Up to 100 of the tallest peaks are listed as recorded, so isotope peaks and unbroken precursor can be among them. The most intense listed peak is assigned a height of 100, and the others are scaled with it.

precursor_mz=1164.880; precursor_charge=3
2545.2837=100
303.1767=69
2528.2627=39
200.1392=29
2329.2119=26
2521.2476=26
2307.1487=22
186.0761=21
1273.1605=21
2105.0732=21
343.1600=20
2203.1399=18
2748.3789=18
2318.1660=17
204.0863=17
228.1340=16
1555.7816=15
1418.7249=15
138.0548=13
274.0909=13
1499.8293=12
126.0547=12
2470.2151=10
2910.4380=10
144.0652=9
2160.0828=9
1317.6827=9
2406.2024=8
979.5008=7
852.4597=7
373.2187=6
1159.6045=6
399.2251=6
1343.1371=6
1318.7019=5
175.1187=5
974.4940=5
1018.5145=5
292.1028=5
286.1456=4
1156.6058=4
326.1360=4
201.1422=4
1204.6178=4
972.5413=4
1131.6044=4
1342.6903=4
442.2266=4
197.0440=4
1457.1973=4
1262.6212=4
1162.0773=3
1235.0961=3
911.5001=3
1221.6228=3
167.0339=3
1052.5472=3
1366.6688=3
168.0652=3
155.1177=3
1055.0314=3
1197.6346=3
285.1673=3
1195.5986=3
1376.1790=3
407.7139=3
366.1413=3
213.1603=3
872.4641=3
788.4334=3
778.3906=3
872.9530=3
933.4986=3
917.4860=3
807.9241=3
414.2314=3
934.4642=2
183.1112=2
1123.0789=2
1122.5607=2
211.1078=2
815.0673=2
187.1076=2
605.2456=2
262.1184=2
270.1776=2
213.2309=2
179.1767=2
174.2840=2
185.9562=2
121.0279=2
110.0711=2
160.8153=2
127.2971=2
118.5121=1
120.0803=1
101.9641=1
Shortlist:
1. NIDVFNVEDQKRDT[+947.3230]INLLDQR (90%)
Elemental formula: C144H234N36O64
Calculated monoisotopic mass: 3491.6163 Da
Explained intensity: 55%
Measured neutral mass: 3491.618 Da
Stretches of unproven order: N1-I2, F5-V7, Q10-D13, T14-D19
Fragment matches: 120.0803 (imm. F), 138.0548 (HexNAc fragment oxonium), 144.0652 (HexNAc fragment oxonium), 168.0652 (HexNAc-2H2O oxonium), 175.1187 (y1), 186.0761 (HexNAc-H2O oxonium), 200.1392 (a2), 201.1422 (a2 M+1), 204.0863 (HexNAc oxonium), 211.1078 (b2-NH3), 228.1340 (b2), 262.1184 (internal FN), 274.0909 (NeuAc-H2O oxonium), 285.1673 (y2-H2O), 286.1456 (y2-NH3), 292.1028 (NeuAc oxonium), 303.1767 (y2), 326.1360 (b3-NH3), 343.1600 (b3), 366.1413 (HexHexNAc oxonium), 414.2314 (a4), 442.2266 (b4), 778.3906 (b13-H2O 2+), 807.9241 (y13 2+), 872.4641 (y14 2+), 972.5413 (y8), 1052.5472 (y17 2+), 1159.6045 (y19 2+), 1273.1605 (Y0 2+), 1499.8293 (y12), 2203.1399 (y18), 2318.1660 (y19), 2545.2837 (Y0), 2748.3789 (Y1)

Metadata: Sample details: material: cells. Enzyme used for proteolysis: trypsin. Measured on Orbitrap Fusion Lumos.